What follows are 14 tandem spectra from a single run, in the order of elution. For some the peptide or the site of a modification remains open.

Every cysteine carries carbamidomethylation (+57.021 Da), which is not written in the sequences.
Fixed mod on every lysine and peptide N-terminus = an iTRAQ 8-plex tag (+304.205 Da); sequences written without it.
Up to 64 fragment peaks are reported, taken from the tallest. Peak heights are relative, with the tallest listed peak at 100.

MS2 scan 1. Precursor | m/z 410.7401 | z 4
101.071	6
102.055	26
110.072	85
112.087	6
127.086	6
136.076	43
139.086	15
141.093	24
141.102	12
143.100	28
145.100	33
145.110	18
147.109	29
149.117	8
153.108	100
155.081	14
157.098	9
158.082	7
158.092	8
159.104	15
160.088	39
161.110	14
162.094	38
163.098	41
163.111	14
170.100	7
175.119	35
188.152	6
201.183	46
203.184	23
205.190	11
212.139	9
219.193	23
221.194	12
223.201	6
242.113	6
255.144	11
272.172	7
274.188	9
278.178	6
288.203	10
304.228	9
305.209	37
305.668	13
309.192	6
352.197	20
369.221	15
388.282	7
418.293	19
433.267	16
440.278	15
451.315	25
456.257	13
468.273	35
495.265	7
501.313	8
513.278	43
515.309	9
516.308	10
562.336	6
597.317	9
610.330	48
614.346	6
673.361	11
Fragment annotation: 175.119: y1, 272.172: y2, 369.221: y3, 456.257: y4, 513.278: y5, 610.330: y6, 305.668: y6++, 468.273: b1, 597.317: b2, 515.309: b3++, 158.092: y1-NH3, 255.144: y2-NH3, 352.197: y3-NH3, 495.265: y5-H2O, 440.278: a1, 242.113: int. PGS, 102.055: Imm-E, 112.087: Imm-R-NH3, 136.076: Imm-Y
Putative peptide: YEKPGSPPR as its M+1 isotope
P(correct): 99%
Mods: only the fixed ones; Backbone bonds with an ion: 8 of 8; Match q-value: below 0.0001; From protein: Fibronectin (FN1, P02751); Residues whose order the peaks leave open: none

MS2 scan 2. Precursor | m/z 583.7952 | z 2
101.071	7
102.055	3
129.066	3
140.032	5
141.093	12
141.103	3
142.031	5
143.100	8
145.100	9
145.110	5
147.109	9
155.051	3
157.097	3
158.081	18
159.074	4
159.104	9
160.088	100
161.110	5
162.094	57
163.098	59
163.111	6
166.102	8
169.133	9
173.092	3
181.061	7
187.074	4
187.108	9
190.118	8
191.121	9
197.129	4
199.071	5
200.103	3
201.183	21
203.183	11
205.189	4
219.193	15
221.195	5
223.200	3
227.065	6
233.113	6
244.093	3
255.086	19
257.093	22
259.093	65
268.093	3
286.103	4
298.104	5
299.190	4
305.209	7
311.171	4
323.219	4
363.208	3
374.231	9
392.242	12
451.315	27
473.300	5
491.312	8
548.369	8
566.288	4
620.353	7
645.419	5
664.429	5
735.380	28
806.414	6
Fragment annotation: 233.113: y2, 392.242: b1, 491.312: b2, 620.353: b3, 735.380: b4, 806.414: b5, 473.300: b2-H2O, 101.071: Imm-Q, 102.055: Imm-E
Putative peptide: SVEDAQDV
P(correct): 80%

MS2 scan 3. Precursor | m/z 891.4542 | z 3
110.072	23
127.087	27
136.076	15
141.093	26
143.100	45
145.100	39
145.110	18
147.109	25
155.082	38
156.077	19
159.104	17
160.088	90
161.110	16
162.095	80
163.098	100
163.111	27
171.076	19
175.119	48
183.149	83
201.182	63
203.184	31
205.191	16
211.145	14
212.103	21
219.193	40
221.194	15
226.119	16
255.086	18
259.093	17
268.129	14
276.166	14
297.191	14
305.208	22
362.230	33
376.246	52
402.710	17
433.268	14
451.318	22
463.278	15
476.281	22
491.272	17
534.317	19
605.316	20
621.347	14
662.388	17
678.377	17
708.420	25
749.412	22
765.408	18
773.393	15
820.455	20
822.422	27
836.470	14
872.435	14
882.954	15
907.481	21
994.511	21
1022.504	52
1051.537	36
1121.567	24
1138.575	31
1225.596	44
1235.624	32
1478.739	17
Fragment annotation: 175.119: y1, 276.166: y2, 476.281: y4, 662.388: y6, 749.412: y7, 820.455: y8, 907.481: y9, 994.511: y10, 1051.537: y11, 1138.575: y12, 1225.596: y13, 376.246: b1, 463.278: b2, 534.317: b3, 621.347: b4, 678.377: b5, 765.408: b6, 822.422: b7, 1022.504: b9, 1121.567: b10, 1235.624: b12, 212.103: int. GGP
Putative peptide: ASASGSGAQ[Deamidated]VGGPISSGSSASSVTVTR as its M+2 isotope
P(correct): 90%
Mods: deamidation on Q9; Backbone bonds with an ion: 21 of 26; From protein: Prelamin-A/C (LMNA, P02545); Residues whose order the peaks leave open: A8-Q9, P13-I14, S22-V23, T24-V25

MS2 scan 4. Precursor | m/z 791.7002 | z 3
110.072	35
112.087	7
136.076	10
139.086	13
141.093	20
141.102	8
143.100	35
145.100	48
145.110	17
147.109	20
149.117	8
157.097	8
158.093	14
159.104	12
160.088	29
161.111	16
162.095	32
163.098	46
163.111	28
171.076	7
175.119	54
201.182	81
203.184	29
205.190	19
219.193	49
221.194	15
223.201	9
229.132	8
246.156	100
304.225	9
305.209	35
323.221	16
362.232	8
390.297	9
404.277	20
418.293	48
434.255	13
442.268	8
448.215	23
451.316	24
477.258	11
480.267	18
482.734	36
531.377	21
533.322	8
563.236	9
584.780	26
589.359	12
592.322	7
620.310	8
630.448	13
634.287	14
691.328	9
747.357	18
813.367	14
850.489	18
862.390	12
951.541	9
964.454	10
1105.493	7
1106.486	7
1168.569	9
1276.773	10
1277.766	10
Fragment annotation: 175.119: y1, 246.156: y2, 448.215: y4, 563.236: y5, 634.287: y6, 747.357: y7, 862.390: y8, 1105.493: y10, 362.232: b1, 477.258: b2, 964.454: b6, 482.734: b6++, 1168.569: b8, 584.780: b8++, 691.328: b10++, 813.367: b12++, 158.093: y1-NH3, 229.132: y2-NH3, 112.087: Imm-R-NH3
Putative peptide: GDRSEDFGVNEDLADSDAR as its M+1 isotope
P(correct): 99%
Mods: only the fixed ones; Backbone bonds with an ion: 13 of 18; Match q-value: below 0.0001; From protein: Annexin A1 (ANXA1, P04083); Residues whose order the peaks leave open: R3-D6, F7-G8, S16-D17

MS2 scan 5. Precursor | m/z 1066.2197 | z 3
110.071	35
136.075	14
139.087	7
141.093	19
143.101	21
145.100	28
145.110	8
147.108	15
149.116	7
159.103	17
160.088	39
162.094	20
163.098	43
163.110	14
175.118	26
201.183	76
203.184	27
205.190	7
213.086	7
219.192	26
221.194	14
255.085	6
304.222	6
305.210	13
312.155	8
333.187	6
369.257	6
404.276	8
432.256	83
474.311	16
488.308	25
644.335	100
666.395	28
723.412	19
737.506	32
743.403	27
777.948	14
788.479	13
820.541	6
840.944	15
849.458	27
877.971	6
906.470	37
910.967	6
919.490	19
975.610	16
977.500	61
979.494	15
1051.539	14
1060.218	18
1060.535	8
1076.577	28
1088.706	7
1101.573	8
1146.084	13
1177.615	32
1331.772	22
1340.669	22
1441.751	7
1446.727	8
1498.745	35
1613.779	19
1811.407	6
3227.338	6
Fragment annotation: 175.118: y1, 333.187: y3, 432.256: y4, 644.335: y6, 743.403: y7, 906.470: y8, 977.500: y9, 1076.577: y10, 1177.615: y11, 1340.669: y12, 1441.751: y13, 1498.745: y14, 1613.779: y15, 737.506: b1, 369.257: b1++, 975.610: b3, 488.308: b3++, 1088.706: b4, 1331.772: b6, 666.395: b6++, 723.412: b7++, 849.458: b9++, 877.971: b10++, 1060.535: b13++, 820.541: b2-H2O, 840.944: b9-NH3++, 919.490: b11-H2O++, 1051.539: b13-H2O++, 1101.573: b14-NH3++, 1060.218: precursor-NH3+++, 213.086: int. PD, 312.155: int. VPD, 110.071: Imm-H, 136.075: Imm-Y, 305.210: whole tag
Putative peptide: KTHIQDNHDGTYTVAYVPDVTGR as its M+1 isotope
P(correct): 99%
Mods: only the fixed ones; Backbone bonds with an ion: 18 of 22; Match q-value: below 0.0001; From protein: Filamin-A (FLNA, P21333); Residues whose order the peaks leave open: T2-H3, Q5-D6, P18-D19, T21-G22

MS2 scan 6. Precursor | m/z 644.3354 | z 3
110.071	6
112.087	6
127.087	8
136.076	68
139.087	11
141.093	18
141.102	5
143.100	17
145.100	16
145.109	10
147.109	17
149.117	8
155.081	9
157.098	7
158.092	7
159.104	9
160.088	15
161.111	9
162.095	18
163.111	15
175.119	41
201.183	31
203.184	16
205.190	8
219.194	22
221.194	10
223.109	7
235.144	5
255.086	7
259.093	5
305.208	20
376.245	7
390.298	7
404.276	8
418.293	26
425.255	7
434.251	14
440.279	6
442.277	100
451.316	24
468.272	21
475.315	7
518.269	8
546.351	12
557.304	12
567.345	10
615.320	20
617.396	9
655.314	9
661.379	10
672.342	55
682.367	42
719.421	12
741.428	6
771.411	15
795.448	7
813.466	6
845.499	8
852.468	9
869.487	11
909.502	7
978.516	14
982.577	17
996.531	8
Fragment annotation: 175.119: y1, 518.269: y4, 615.320: y5, 672.342: y6, 771.411: y7, 468.272: b1, 567.345: b2, 682.367: b3, 795.448: b4, 852.468: b5, 909.502: b6, 996.531: b7, 158.092: y1-NH3, 655.314: y6-NH3, 978.516: b7-H2O, 440.279: a1, 112.087: Imm-R-NH3, 136.076: Imm-Y
Putative peptide: YVDLGGSYVGPTQNR as its M+1 isotope
P(correct): 99%
Mods: only the fixed ones; Backbone bonds with an ion: 12 of 14; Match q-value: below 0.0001; From protein: Amine oxidase [flavin-containing] B (MAOB, P27338); Residues whose order the peaks leave open: T12-N14

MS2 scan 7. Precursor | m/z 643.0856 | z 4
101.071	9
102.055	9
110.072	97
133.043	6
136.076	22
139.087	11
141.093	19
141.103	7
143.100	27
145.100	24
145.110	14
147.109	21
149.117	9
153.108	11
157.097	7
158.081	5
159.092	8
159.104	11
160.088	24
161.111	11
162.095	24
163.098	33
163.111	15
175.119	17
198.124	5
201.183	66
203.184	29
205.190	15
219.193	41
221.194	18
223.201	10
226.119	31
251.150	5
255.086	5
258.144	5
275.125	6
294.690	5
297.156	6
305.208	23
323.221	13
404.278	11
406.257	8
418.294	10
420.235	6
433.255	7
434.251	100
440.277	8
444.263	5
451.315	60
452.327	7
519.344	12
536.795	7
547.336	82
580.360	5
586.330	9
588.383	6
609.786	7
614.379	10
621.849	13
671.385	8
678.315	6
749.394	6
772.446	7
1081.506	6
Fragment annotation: 451.315: y1, 614.379: y2, 1081.506: y5, 609.786: y6++, 678.315: y7++, 434.251: b1, 547.336: b2, 772.446: b4, 406.257: a1, 519.344: a2, 258.144: int. SGL, 297.156: int. PQA, 101.071: Imm-Q, 102.055: Imm-E, 110.072: Imm-H, 133.043: Imm-C(cam), 136.076: Imm-Y, 305.208: whole tag
Putative peptide: ELPQASGLLHHCCFYK as its M+1 isotope
P(correct): 99%
Mods: only the fixed ones; Backbone bonds with an ion: 8 of 15; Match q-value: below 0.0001; From protein: Amine oxidase [copper-containing] 3 (AOC3, Q16853); Residues whose order the peaks leave open: P3-Q4, A5-L9, C12-F14

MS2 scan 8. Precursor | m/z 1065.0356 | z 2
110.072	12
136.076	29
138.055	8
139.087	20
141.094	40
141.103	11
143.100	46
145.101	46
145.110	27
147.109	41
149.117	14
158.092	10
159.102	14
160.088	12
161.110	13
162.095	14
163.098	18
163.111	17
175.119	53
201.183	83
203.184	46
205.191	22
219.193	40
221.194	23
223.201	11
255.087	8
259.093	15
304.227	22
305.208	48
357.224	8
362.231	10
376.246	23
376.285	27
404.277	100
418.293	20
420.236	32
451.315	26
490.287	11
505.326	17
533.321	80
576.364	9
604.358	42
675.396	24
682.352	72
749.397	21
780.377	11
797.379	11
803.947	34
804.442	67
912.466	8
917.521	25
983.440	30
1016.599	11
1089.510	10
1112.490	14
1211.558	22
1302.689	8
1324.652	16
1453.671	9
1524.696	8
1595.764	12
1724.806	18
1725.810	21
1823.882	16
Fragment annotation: 175.119: y1, 682.352: y6, 797.379: y7, 983.440: y9, 1112.490: y10, 1211.558: y11, 1324.652: y12, 1453.671: y13, 1524.696: y14, 1595.764: y15, 1724.806: y16, 404.277: b1, 533.321: b2, 604.358: b3, 675.396: b4, 804.442: b5, 917.521: b6, 1016.599: b7, 158.092: y1-NH3, 376.285: a1, 505.326: a2, 576.364: a3, 136.076: Imm-Y, 1725.810: y16 M+1
Putative peptide: VEAAEIVEGEDSAYSVR as its M+1 isotope
P(correct): 99%
Mods: only the fixed ones; Backbone bonds with an ion: 11 of 16; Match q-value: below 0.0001; From protein: Filamin-C (FLNC, Q14315); Residues whose order the peaks leave open: G9-E10, S12-V16

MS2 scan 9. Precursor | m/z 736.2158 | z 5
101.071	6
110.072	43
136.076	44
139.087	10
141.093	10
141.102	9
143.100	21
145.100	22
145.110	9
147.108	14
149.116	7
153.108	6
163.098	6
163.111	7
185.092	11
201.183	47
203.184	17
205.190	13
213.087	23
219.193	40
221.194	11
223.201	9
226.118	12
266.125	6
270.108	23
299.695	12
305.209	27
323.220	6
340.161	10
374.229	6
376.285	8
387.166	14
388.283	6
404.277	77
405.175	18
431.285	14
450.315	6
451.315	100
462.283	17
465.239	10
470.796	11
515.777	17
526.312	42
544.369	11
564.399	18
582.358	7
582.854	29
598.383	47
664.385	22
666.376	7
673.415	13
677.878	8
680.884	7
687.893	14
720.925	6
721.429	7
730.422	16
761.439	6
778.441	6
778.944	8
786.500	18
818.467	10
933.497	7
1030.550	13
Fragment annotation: 451.315: y1, 598.383: y2, 299.695: y2++, 761.439: y3, 818.467: y4, 933.497: y5, 1030.550: y6, 515.777: y6++, 404.277: b1, 673.415: b4, 786.500: b5, 462.283: b6++, 526.312: b7++, 582.854: b8++, 664.385: b9++, 720.925: b10++, 778.441: b11++, 730.422: b14+++, 376.285: a1, 185.092: int. PN[Deamidated]-CO, 213.087: int. PN[Deamidated], 266.125: int. HQ, 270.108: int. PN[Deamidated]G, 101.071: Imm-Q, 110.072: Imm-H, 136.076: Imm-Y, 305.209: whole tag, 721.429: b10++ M+1, 778.944: b11++ M+1
Putative peptide: VPTAIHQLYLDSNKIETIPN[Deamidated]GYFK as its M+2 isotope
P(correct): 90%
Mods: deamidation on N20; Backbone bonds with an ion: 16 of 23; From protein: Prolargin (PRELP, P51888); Residues whose order the peaks leave open: P2-A4, S12-K14, I15-I18

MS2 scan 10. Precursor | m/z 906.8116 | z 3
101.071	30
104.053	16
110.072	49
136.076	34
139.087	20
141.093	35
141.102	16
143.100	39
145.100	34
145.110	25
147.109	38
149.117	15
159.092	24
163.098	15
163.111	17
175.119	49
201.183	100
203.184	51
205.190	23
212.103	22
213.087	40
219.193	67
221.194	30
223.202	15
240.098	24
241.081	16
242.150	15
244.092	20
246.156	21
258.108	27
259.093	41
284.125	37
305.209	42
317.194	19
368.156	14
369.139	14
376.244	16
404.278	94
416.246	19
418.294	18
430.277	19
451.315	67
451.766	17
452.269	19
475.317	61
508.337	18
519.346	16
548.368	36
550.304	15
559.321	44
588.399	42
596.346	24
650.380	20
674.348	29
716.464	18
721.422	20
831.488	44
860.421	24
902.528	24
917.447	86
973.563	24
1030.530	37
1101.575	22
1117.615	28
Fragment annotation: 175.119: y1, 246.156: y2, 317.194: y3, 430.277: y4, 559.321: y5, 674.348: y6, 860.421: y7, 917.447: y8, 1030.530: y9, 1101.575: y10, 404.278: b1, 475.317: b2, 588.399: b3, 716.464: b4, 831.488: b5, 902.528: b6, 973.563: b7, 1117.615: b9, 242.150: int. ALG, 258.108: int. DAA, 101.071: Imm-Q, 159.092: Imm-W
Putative peptide: VALQDAASGLQEQALGWDELAAR as its M+2 isotope
P(correct): 98%
Mods: only the fixed ones; Backbone bonds with an ion: 18 of 22; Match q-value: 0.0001; From protein: Multimerin-2 (MMRN2, Q9H8L6); Residues whose order the peaks leave open: S8-G9, L10-Q13

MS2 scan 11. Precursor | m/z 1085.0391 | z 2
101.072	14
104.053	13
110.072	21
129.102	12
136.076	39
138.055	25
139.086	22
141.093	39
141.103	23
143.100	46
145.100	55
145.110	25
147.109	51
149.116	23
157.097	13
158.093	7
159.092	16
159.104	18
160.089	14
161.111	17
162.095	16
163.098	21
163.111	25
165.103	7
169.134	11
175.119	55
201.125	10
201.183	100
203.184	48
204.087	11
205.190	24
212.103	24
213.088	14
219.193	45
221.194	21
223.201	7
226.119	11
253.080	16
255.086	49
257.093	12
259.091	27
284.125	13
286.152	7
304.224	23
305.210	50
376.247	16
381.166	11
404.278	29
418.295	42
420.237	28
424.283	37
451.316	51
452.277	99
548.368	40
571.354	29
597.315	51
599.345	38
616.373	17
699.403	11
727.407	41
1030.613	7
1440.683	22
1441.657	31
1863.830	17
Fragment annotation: 175.119: y1, 597.315: y4, 1440.683: y12, 452.277: b1, 599.345: b2, 727.407: b3, 158.093: y1-NH3, 286.152: y2-NH3, 424.283: a1, 571.354: a2, 699.403: a3, 101.072: Imm-Q, 104.053: Imm-M
Putative peptide: FFQPTEMAAQDFFQR as its M+2 isotope
P(correct): 60%

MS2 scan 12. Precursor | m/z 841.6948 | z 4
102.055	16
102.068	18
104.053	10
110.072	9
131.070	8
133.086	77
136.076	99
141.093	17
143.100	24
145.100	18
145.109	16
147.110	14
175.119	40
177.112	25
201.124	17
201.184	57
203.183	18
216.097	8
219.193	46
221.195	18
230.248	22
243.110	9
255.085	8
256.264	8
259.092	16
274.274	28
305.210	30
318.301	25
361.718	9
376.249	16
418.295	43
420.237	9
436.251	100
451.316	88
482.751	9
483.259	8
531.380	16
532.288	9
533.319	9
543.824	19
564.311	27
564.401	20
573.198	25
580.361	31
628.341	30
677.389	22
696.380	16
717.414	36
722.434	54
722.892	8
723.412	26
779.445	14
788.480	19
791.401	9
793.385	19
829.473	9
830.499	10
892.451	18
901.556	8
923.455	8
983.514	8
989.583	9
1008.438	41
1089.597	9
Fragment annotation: 451.316: y1, 722.434: y4, 361.718: y4++, 418.295: b1, 531.380: b2, 788.480: b4, 901.556: b5, 102.055: Imm-E, 104.053: Imm-M, 305.210: whole tag
Putative peptide: LLQELNATQFNITDEIMSQFPSSK as its M+1 isotope
P(correct): 35%
Alternatives: LLQELNATQFN[Deamidated]ITDEIMSQFPSSK 30%; LLQELNATQ[Deamidated]FNITDEIMSQFPSSK 10%; LLQELNATQFNITDEIMSQ[Deamidated]FPSSK 5%
The extra dalton could be deamidation or an isotope peak.

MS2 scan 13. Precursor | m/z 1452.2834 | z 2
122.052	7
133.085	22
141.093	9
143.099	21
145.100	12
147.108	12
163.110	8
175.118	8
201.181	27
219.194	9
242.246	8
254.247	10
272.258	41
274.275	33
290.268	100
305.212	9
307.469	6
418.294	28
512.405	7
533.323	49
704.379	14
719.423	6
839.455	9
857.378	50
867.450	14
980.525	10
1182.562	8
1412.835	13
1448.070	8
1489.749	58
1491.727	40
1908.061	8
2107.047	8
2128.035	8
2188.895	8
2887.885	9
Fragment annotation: 175.118: y1, 857.378: y6, 1182.562: y9, 1489.749: y12, 418.294: b1, 533.323: b2, 704.379: b4, 867.450: b5, 980.525: b6, 1412.835: b7, 839.455: a5, 305.212: whole tag
Putative peptide: LDGNYLKPPIPLDLMMCFR as its M+2 isotope
P(correct): 99%
Mods: only the fixed ones; Backbone bonds with an ion: 9 of 18; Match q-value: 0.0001; From protein: Prolargin (PRELP, P51888); Residues whose order the peaks leave open: G3-N4, P8-I10, P11-D13, L14-F18

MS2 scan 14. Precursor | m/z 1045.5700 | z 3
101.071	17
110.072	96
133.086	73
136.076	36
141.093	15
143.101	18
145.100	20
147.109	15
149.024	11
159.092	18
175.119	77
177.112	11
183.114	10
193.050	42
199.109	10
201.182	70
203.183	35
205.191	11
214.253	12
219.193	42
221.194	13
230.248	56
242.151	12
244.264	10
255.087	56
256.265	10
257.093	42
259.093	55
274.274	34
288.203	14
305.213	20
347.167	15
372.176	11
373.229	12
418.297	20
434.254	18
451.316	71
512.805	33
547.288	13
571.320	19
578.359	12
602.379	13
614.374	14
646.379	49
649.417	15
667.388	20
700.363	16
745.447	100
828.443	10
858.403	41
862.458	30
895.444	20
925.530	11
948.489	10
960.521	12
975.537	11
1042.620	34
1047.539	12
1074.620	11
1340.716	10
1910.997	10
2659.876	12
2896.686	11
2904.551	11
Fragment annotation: 175.119: y1, 347.167: y3, 547.288: y5, 862.458: y8, 975.537: y9, 1074.620: y10, 646.379: b3, 745.447: b4, 1042.620: b7, 925.530: b6-H2O, 242.151: int. ALG, 101.071: Imm-Q, 305.213: whole tag
Putative peptide: QNVVPTVLALGSDVDMDVLTTLSLGDR as its M+2 isotope
P(correct): 90%
Mods: only the fixed ones; Backbone bonds with an ion: 9 of 26; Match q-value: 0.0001; From protein: Collagen alpha-2(VI) chain (COL6A2, P12110); Residues whose order the peaks leave open: Q1-V3, P5-V7, L8-D17, T20-L22, S23-L24, G25-D26

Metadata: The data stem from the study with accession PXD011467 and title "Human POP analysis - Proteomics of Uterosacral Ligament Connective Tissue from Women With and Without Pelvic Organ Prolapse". Origin (species): Homo sapiens. The study looks for proteins that differ in uterosacral ligament connective tissue between women with pelvic organ prolapse and control women. Tissue from four prolapse patients and four controls was labelled with iTRAQ, and the labelled samples were pooled and analysed together; candidates were checked by western blot. Recorded for this sample: material: uterosacral ligament connective tissue. Digested with trypsin. The mass spectrometer was Q Exactive.